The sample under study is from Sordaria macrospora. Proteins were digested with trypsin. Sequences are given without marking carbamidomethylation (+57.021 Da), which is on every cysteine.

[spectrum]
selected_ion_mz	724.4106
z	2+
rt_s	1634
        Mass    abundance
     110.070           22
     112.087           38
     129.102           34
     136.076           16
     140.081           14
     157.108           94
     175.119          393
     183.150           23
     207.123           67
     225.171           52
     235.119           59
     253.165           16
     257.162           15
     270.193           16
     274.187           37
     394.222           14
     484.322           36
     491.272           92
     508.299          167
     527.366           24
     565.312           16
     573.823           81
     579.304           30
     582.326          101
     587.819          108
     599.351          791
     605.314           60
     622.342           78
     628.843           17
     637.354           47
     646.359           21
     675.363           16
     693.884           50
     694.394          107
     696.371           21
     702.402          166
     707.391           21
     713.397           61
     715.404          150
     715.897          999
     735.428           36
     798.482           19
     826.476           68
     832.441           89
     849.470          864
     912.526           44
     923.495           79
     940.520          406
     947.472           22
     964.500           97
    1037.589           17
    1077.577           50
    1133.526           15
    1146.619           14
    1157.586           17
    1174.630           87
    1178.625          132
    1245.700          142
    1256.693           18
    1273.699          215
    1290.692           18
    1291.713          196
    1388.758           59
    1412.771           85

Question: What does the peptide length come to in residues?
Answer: It has 12 residues.

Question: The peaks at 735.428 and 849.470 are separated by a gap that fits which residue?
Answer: A gap of 114.042 fits asparagine (N), residue mass 114.043.

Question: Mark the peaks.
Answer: [(110.070, "immonium H"), (112.087, "immonium R-NH3"), (157.108, "y1-H2O"), (175.119, "y1"), (207.123, "internal-PH-CO"), (235.119, "internal-PH"), (253.165, "b2-NH3"), (257.162, "y2-NH3"), (270.193, "b2"), (274.187, "y2"), (394.222, "y3-NH3"), (484.322, "b4"), (491.272, "y4-NH3"), (508.299, "y4"), (579.304, "b10-NH3²⁺"), (582.326, "b5-NH3"), (587.819, "b10²⁺"), (599.351, "b5"), (605.314, "y5-NH3"), (622.342, "y5"), (628.843, "b11-NH3²⁺"), (637.354, "b11²⁺"), (646.359, "y11²⁺"), (696.371, "b6-NH3"), (713.397, "b6"), (715.404, "precursor-H2O²⁺"), (715.897, "precursor-NH3²⁺"), (735.428, "y6"), (798.482, "a7"), (826.476, "b7"), (832.441, "y7-NH3"), (849.470, "y7"), (912.526, "a8"), (923.495, "b8-NH3"), (940.520, "b8"), (947.472, "y8-NH3"), (964.500, "y8"), (1077.577, "y9"), (1174.630, "b10"), (1178.625, "y10"), (1245.700, "a11"), (1273.699, "b11"), (1291.713, "y11")]

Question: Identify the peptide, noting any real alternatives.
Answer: RLTIDNINPHVR, almost certain

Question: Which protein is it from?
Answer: Glutamate pyruvate transaminase (SMACR_06144, A0A8S8ZJI5), residues 8 to 19.